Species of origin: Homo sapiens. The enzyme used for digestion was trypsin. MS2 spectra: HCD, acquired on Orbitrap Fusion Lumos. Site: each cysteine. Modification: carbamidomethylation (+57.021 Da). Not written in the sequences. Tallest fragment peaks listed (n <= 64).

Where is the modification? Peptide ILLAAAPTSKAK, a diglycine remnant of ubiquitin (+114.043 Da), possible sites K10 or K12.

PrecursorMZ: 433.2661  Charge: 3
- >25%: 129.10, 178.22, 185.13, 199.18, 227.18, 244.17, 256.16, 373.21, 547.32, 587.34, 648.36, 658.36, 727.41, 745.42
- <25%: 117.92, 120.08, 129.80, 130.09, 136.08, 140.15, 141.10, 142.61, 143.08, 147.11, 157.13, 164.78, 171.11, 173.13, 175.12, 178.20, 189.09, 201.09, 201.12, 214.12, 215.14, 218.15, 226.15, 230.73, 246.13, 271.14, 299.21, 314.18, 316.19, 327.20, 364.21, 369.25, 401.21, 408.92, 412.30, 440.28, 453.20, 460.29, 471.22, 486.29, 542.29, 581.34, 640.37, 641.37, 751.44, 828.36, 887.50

The observation of y1 at 147.11 and y2 at 218.15 is consistent with K10 and inconsistent with K12. The site turns out to be K10: ILLAAAPTSK(gg)AK.

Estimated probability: 0.99
Labelled peaks: y1-H2O 129.10, y1-NH3 130.09, y1 147.11, a2 199.18, y2-NH3 201.12, int AAA 214.12, y2 218.15, b2 227.18, int LAA 256.16, int LAAA 327.20, y6-H2O++ 364.21, int LLAA 369.25, y6++ 373.21, int SK(gg)A 401.21, y3 460.29, y4 547.32, y5 648.36, y6-H2O 727.41, y6 745.42, y8 887.50